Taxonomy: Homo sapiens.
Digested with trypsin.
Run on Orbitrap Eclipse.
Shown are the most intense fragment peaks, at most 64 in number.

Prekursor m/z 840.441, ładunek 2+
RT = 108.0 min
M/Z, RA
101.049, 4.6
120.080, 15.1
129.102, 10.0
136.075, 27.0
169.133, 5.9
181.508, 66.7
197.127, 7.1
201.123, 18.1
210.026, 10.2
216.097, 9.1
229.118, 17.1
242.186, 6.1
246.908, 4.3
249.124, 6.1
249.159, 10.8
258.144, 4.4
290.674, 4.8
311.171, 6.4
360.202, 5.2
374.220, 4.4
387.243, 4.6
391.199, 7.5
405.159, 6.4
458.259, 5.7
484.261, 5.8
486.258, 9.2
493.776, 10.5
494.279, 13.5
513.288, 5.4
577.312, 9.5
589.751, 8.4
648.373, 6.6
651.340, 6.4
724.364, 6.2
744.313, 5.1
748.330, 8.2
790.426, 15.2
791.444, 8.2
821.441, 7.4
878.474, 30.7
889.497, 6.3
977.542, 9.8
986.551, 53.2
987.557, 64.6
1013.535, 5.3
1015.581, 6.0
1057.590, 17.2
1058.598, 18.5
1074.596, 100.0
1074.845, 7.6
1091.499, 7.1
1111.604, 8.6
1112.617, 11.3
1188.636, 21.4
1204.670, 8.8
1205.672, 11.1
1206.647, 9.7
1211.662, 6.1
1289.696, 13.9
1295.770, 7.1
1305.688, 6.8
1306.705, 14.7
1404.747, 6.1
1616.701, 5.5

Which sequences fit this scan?
YLNTNPVGGLLEYAR (confidence 99%)

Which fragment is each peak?
136.075 immonium Y | 249.159 a2 | 311.171 internal NPV | 391.199 b3 | 651.340 y5 | 878.474 y8 | 977.542 y9 | 1074.596 y10 | 1188.636 y11 | 1289.696 y12
Likely interfering peptide: VETGVLKPGMVVTFAPVNVTTEVK (3+, m/z 839.13): 229.118 b2 | 486.258 b5 | 790.426 y7 | 889.497 y8 | 986.551 y9 | 1057.590 y10